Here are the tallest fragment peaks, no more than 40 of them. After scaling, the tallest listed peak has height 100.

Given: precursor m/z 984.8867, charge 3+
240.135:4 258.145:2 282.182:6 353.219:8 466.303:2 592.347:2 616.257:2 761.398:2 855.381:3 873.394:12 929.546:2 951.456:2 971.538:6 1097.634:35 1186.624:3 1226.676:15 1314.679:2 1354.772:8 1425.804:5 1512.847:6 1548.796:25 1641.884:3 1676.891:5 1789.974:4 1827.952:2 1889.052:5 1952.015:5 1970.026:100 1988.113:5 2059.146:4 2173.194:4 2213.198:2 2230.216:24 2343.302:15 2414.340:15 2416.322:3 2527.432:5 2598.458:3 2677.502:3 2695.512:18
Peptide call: SVAPALALGNAVVLKPHQNTPIC[+57.0215]GGGLVAK
How sure: 99%
Next best: none
Chemical formula: C131H222N38O37S; Precursor error: +0.1 ppm; Backbone bonds with an ion: 17 of 29; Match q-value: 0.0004; From protein: Aldehyde dehydrogenase YfmT (yfmT, A0ABY3Z0V0)
Peaks accounted for:
240.135 4 b3-H2O
258.145 2 b3
282.182 6 internal PAL
353.219 8 internal APAL
466.303 2 internal PALAL
592.347 2 b7-H2O
616.257 2 unknown
761.398 2 y8
855.381 3 unknown
873.394 12 unknown
929.546 2 unknown
951.456 2 unknown
971.538 6 y10
1097.634 35 unknown
1186.624 3 y12
1226.676 15 unknown
1314.679 2 y13
1354.772 8 unknown
1425.804 5 unknown
1512.847 6 unknown
1548.796 25 y15
1641.884 3 unknown
1676.891 5 y16
1789.974 4 y17
1827.952 2 unknown
1889.052 5 y18
1952.015 5 unknown
1970.026 100 unknown
1988.113 5 y19
2059.146 4 y20
2173.194 4 y21
2213.198 2 y22-NH3
2230.216 24 y22
2343.302 15 y23
2414.340 15 y24
2416.322 3 unknown
2527.432 5 y25
2598.458 3 y26
2677.502 3 y27-H2O
2695.512 18 y27

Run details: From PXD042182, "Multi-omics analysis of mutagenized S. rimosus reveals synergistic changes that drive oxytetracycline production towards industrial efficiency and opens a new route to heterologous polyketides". The origin of the sample is Streptomyces rimosus subsp. rimosus. Experimental condition: material: cells. The proteins were cleaved with trypsin. Recorded on Q Exactive HF. These are deconvoluted peaks, so an ion of higher charge, the precursor included, can appear at its 1+ m/z.